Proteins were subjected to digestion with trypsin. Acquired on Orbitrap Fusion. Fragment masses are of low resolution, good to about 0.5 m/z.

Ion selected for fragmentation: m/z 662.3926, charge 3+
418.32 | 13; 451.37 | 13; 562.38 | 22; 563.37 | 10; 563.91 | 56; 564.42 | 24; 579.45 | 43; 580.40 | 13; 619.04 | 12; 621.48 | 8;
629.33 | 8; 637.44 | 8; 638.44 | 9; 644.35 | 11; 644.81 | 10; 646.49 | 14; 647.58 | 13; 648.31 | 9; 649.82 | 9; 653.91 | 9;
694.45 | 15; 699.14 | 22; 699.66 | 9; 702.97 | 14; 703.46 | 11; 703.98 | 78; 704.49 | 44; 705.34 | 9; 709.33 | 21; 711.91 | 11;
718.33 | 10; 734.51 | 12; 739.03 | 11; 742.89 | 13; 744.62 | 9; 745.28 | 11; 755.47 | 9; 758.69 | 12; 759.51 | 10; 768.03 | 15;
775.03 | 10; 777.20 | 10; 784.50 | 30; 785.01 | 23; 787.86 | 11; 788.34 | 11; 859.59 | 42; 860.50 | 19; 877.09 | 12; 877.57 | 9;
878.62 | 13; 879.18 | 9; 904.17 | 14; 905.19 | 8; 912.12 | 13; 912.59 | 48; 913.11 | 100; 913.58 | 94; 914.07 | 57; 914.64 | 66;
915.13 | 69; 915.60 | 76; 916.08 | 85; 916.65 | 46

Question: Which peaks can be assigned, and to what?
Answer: 418.32 -> b1; 451.37 -> y1; 563.91 -> y4²⁺; 579.45 -> y2; 580.40 -> y2 isotope; 621.48 -> y5²⁺; 646.49 -> b5²⁺; 694.45 -> y3; 702.97 -> y6²⁺; 703.98 -> b6²⁺; 744.62 -> b3; 768.03 -> b7²⁺; 784.50 -> y7²⁺; 859.59 -> b4; 860.50 -> b4 isotope

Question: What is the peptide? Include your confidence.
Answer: {"[TMTpro]-LYYDK[TMTpro]DQK[TMTpro]": 0.99}

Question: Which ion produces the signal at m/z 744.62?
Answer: The peak at m/z 744.62 comes from b3, that is, the first 3 residues (LYY), charge 1+.